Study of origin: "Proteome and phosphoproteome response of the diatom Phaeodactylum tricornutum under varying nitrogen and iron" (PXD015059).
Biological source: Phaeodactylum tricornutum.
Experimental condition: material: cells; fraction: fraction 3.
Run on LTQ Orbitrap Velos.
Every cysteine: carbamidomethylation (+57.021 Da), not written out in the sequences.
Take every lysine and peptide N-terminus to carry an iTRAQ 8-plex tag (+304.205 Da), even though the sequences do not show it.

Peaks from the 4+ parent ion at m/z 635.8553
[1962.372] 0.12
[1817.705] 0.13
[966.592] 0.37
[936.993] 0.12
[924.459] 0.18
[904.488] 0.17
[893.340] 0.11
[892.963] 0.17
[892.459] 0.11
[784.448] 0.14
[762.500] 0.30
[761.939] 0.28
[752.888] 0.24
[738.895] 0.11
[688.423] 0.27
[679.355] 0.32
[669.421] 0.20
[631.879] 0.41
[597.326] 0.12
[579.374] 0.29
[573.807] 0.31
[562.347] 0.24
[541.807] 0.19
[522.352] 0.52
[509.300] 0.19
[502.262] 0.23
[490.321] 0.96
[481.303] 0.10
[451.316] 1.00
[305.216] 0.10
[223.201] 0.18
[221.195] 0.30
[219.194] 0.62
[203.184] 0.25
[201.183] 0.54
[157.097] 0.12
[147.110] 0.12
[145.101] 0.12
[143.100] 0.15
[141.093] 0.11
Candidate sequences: {"LEKPGELM(ox)M(ox)SDFAK": 0.99}
PTMs: oxidation on M8 and oxidation on M9; Molecular formula: C91[13C]21H186N25[15N]3O33S2; Theoretical neutral mass: 2539.3794 Da; Error: +5.0 ppm; Intensity explained: 37%; Cleavages seen: 8 of 13; Order taken from the database: L1-K3, P4-E6, M9-S10
Assigned peaks:
y1: 451.32
y2: 522.35
y3: 669.42
y4: 784.45
b3^2+: 490.32
b6^2+: 631.88
b7^2+: 688.42
b8^2+: 761.94
intact tag: 305.22